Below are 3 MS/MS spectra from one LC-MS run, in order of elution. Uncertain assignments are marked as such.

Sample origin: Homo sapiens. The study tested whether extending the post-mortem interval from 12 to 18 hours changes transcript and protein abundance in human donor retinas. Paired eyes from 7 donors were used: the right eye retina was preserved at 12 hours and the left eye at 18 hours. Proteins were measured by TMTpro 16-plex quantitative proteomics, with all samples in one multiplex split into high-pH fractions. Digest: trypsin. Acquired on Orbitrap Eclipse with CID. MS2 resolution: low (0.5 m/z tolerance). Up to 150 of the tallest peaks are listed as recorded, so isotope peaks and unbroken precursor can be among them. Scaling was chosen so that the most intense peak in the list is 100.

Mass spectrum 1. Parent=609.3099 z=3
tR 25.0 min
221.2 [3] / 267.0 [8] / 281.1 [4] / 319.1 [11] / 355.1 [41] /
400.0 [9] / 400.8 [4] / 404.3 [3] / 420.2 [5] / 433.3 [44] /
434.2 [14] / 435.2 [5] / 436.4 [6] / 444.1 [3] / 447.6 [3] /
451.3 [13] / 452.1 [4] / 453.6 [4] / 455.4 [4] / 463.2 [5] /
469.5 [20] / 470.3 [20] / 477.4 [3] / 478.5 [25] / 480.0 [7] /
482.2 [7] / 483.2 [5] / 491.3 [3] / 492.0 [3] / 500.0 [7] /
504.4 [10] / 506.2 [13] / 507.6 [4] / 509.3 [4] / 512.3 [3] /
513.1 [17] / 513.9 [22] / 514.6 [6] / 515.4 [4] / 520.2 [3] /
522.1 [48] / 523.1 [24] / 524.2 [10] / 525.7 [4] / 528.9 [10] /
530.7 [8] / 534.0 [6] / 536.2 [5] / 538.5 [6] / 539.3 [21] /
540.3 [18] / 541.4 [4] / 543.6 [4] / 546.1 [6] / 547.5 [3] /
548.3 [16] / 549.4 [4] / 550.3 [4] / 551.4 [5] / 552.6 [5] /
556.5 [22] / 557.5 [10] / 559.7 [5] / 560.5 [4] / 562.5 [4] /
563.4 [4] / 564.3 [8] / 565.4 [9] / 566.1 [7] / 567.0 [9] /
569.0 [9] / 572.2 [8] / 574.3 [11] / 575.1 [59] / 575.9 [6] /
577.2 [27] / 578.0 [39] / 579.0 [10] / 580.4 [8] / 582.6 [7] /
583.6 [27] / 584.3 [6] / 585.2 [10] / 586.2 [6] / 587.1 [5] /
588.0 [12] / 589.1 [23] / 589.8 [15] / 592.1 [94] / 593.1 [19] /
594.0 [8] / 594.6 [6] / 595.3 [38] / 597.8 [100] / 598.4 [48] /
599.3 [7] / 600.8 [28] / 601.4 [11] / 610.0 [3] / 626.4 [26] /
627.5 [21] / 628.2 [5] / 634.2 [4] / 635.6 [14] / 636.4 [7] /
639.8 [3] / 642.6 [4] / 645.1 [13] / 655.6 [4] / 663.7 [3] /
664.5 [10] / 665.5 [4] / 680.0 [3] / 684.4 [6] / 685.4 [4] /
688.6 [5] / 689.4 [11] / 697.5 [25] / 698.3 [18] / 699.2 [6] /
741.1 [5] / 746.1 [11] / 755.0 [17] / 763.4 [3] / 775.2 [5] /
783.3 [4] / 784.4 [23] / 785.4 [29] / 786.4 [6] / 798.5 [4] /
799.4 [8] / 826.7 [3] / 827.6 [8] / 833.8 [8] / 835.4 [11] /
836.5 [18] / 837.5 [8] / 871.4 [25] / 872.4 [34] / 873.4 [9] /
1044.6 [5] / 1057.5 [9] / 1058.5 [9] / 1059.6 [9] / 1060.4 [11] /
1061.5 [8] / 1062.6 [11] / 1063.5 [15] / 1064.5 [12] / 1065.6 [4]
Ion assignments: y3 at 319.1 | b2 or y13³⁺ at 433.3 | b7²⁺ at 478.5 | y4 at 482.2 | b8²⁺ at 522.1 | y5 at 539.3 | b9-H2O²⁺ at 556.5 | b9²⁺ at 565.4 | y6 at 626.4 | b5 at 684.4 | y14²⁺ at 697.5 | y8 at 784.4 | y9 at 871.4
Candidate: [TMTpro]-GAPPGN[Deamidated]RSSASGYGSR (confidence 85%) or [TMTpro]-GAPPGNR[Deamidated]SSASGYGSR (confidence 10%)
Positional isomers that this scan does not fully resolve.

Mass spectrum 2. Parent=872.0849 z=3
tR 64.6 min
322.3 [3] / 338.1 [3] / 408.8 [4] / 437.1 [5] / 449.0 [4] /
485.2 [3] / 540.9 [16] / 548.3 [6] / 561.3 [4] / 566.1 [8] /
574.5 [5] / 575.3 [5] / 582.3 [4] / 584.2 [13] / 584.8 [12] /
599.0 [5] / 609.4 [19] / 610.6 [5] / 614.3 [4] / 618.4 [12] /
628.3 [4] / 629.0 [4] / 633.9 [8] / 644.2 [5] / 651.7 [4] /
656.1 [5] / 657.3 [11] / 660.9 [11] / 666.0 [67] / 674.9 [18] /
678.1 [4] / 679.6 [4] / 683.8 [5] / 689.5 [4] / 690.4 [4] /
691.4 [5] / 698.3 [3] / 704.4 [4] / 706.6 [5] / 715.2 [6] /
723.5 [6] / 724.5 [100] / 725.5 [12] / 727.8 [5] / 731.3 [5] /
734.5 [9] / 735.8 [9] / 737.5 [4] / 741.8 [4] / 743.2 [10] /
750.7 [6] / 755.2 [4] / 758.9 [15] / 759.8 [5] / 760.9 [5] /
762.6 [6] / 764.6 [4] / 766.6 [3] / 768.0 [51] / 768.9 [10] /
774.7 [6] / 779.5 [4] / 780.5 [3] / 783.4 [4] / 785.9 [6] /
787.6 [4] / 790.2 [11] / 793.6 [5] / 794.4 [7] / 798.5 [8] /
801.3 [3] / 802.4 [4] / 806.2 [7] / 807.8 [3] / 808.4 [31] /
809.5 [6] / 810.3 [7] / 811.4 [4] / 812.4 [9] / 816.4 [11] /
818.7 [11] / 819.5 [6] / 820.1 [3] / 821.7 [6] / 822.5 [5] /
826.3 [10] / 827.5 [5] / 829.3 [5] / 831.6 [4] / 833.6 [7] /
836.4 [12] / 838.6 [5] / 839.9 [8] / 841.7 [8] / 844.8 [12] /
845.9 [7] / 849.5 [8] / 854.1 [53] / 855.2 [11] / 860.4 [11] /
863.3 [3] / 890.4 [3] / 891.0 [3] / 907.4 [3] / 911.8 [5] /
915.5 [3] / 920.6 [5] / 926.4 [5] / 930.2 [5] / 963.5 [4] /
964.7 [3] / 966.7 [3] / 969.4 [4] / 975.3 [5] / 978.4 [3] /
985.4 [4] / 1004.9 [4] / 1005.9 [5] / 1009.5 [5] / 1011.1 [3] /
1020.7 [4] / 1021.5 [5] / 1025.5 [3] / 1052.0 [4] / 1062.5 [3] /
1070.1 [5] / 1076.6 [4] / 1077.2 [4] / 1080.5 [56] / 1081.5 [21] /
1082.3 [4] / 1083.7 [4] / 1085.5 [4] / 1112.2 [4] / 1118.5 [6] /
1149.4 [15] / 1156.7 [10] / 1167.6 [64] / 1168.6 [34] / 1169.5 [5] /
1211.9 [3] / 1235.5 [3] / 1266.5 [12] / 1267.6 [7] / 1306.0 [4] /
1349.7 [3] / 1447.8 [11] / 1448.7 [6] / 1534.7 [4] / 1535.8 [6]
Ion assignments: y2 at 322.3 | y9²⁺ at 540.9 | y4 at 566.1 | b11-H2O²⁺ at 609.4 | b11²⁺ at 618.4 | y11²⁺ at 633.9 | b12-H2O²⁺ at 666.0 | b12²⁺ at 674.9 | b13²⁺ at 724.5 | b14-H2O²⁺ at 758.9 | b14²⁺ at 768.0 | b15²⁺ at 816.4 | y15²⁺ at 826.3 | b16²⁺ at 844.8 | b6 at 849.5 | y7 at 926.4 | b8 at 963.5 | y9 at 1080.5 | y9+i at 1081.5 | y10-H2O at 1149.4 | y10 at 1167.6 | y10+i at 1168.6 | b11 at 1235.5 | y11 at 1266.5 | y11+i at 1267.6 | b13 at 1447.8 | b13+i at 1448.7
Candidate: [TMTpro]-TAAGDEGGGQSLVSPGSC[Carbamidomethyl]LEDFR (confidence 99%)

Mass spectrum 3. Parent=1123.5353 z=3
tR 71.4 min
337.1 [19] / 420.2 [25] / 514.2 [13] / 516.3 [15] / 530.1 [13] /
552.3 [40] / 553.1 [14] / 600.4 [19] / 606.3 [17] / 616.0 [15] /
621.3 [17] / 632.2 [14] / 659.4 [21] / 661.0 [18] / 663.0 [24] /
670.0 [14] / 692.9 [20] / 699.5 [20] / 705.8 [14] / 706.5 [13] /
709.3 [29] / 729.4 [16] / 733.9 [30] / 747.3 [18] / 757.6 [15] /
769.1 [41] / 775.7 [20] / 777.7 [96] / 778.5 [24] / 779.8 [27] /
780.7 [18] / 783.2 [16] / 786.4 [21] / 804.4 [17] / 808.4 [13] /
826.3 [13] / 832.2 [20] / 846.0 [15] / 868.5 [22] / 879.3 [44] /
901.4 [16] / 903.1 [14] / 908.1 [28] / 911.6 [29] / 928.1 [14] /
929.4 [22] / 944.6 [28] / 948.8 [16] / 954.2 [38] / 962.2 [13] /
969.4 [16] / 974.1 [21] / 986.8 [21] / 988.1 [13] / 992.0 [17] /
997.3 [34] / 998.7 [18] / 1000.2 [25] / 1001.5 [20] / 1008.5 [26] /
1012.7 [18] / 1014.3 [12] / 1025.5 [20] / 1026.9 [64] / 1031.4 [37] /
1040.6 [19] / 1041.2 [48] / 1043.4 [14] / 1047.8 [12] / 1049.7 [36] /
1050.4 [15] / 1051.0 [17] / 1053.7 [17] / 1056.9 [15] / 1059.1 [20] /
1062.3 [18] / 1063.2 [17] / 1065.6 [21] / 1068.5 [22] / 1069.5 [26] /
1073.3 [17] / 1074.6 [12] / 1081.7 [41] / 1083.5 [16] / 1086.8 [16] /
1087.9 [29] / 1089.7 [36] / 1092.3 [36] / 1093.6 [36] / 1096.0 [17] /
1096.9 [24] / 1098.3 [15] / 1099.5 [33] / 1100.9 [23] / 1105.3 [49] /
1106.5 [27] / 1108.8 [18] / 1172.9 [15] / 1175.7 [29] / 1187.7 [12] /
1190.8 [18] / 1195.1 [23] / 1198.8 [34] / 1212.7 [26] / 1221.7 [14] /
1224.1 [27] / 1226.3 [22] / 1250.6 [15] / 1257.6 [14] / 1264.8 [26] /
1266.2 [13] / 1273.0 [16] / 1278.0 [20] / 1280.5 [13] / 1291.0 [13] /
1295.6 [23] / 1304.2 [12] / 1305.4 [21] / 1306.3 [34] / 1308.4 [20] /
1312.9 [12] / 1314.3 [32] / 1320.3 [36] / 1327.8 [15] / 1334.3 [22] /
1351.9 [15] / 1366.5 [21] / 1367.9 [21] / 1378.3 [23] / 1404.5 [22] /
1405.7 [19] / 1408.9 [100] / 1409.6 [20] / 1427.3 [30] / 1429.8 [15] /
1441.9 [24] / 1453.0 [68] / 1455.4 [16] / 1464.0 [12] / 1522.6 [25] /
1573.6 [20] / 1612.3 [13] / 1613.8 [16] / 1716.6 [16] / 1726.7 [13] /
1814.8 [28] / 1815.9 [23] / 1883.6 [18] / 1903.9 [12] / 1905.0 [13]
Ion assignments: b1 at 420.2 | y2 at 552.3 | y2+i at 553.1 | y11²⁺ at 777.7 | b5 at 868.5 | b6 at 997.3 | y6 at 1025.5 | y8-H2O at 1264.8 | b20²⁺ at 1295.6 | b22²⁺ at 1408.9
Candidate: [TMTpro]-DVM[Oxidation]SDETNN[Deamidated]EETESPSQEFVNITK[TMTpro] (confidence 30%) or [TMTpro]-DVM[Oxidation]SDETN[Deamidated]NEETESPSQEFVNITK[TMTpro] (confidence 25%) or [TMTpro]-DVM[Oxidation]SDETNNEETESPSQEFVN[Deamidated]ITK[TMTpro] (confidence 5%)
Positional isomers that this scan does not fully resolve.